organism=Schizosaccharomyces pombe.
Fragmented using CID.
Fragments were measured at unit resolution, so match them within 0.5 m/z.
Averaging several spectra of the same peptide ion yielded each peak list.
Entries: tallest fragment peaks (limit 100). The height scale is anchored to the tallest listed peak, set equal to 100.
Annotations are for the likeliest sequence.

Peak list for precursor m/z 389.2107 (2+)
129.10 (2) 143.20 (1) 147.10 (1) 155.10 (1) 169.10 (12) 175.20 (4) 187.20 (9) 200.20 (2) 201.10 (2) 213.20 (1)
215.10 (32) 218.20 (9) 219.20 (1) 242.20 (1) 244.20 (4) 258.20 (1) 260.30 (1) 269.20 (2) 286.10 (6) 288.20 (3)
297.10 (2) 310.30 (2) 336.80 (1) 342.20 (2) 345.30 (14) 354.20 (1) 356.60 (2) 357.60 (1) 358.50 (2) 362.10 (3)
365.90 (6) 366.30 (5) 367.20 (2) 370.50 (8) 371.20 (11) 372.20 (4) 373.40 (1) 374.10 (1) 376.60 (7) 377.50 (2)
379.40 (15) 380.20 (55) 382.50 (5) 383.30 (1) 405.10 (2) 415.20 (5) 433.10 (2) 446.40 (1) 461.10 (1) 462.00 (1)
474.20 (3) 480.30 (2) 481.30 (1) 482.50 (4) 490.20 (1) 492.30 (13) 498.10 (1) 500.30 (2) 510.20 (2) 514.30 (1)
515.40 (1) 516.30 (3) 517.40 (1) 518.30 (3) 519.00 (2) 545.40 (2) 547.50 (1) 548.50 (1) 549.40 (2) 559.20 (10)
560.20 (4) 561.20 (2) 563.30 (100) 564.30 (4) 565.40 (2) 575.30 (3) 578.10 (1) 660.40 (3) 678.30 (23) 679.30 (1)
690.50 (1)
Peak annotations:
244.20  y2 +PK
345.30  y3 +T
492.30  y4 +F
563.30  y5 +A
678.30  y6 +D
215.10  b2 +VD
286.10  b3 +A
129.10  y1-H2O
474.20  y4-H2O
545.40  y5-H2O
660.40  y6-H2O
415.20  b4-H2O
516.30  b5-H2O
187.20  a2
380.20  parent-H2O^2+
564.30  y5 iso1
679.30  y6 iso1
ID: VDAFTPK [confident, 99%]
Modifications: none
Molecular formula: C36H56N8O11
Theoretical neutral mass: 776.4069 Da
Explained intensity: 60%
Protein match: Signal recognition particle subunit SRP54 (srp54, P21565)
Residues: 91-97